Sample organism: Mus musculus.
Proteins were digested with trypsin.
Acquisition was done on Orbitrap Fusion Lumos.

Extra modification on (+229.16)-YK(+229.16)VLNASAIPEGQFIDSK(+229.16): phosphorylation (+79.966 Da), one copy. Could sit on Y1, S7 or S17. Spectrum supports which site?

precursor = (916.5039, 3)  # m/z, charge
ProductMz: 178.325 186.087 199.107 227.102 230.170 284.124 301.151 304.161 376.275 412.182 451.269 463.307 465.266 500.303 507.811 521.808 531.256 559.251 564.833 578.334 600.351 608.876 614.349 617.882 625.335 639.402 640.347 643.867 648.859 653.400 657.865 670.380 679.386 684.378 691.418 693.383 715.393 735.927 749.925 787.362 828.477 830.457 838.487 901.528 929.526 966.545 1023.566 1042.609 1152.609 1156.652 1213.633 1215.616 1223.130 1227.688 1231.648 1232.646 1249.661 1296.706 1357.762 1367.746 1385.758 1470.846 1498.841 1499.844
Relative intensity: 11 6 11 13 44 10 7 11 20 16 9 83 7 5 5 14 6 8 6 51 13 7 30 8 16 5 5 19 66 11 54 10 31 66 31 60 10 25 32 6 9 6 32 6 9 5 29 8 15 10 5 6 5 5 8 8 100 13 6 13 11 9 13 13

Putting the modification on Y1 matches b4++ at 521.808, b6++ at 614.349 and b5+ at 1156.652; putting it on S7 does not. y2+ at 463.307, b8++ at 693.383 and y9+ at 1249.661 will fit Y1 but will not fit S17. The modified site is Y1, giving (+229.16)-Y(+79.97)K(+229.16)VLNASAIPEGQFIDSK(+229.16).

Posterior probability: 0.99
Ions assigned: 1249.661 -> y9+, 463.307 -> y2+, 648.859 -> b7-H2O++, 684.378 -> b8-H2O++, 693.383 -> b8++, 657.865 -> b7++, 578.334 -> y3+, 230.170 -> whole tag, 838.487 -> y5+, 749.925 -> b9++, 691.418 -> y4+, 614.349 -> b6++, 1023.566 -> y7+, 376.275 -> y1+, 625.335 -> y9++, 412.182 -> internal PEGQ, 1152.609 -> y8+, 521.808 -> b4++, 1296.706 -> b7-H2O+, 227.102 -> internal PE, 1499.844 -> b9+ isotope, 1367.746 -> b8-H2O+, 1498.841 -> b9+, 199.107 -> internal PE-CO, 1385.758 -> b8+, 284.124 -> internal PEG, 1156.652 -> b5+, 1470.846 -> a9+, 929.526 -> b3+, 559.251 -> internal PEGQF, 1232.646 -> y9-NH3+, 1231.648 -> y9-H2O+, 1042.609 -> b4+, 465.266 -> b3++, 830.457 -> b2+, 901.528 -> a3+, 186.087 -> internal NA, 1357.762 -> a8+, 1227.688 -> b6+, 966.545 -> y6+